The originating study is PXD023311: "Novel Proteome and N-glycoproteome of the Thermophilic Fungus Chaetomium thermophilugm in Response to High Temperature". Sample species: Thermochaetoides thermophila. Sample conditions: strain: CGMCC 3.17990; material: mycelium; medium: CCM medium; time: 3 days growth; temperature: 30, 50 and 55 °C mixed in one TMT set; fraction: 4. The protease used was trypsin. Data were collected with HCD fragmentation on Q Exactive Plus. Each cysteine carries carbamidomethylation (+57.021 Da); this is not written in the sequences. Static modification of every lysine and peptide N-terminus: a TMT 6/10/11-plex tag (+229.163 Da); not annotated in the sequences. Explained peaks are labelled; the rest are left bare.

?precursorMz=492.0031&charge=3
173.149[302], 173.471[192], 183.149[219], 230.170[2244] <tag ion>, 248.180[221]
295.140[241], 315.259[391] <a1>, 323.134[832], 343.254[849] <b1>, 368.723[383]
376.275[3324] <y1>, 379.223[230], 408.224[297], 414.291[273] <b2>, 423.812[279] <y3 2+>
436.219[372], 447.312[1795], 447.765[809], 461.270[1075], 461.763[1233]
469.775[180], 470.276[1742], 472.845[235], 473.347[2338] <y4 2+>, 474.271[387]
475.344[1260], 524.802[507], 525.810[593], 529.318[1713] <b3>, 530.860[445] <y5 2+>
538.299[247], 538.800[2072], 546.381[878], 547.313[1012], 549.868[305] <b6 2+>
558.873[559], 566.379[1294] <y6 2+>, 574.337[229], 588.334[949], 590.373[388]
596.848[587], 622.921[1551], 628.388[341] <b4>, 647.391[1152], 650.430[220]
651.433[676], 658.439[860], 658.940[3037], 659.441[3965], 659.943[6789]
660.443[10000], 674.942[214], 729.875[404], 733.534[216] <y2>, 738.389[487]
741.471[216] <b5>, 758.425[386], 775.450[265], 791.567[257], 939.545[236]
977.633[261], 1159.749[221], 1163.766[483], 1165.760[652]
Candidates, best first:
1. LADVIKK, almost certain, 99%
Molecular formula: C60[13C]12H127N12[15N]3O16
Precursor error: -1.6 ppm
Explained intensity: 21%
Bond coverage: 6 of 6
Source protein: Uncharacterized protein (CTHT_0048040, G0SAW6)
Species: Chaetomium thermophilum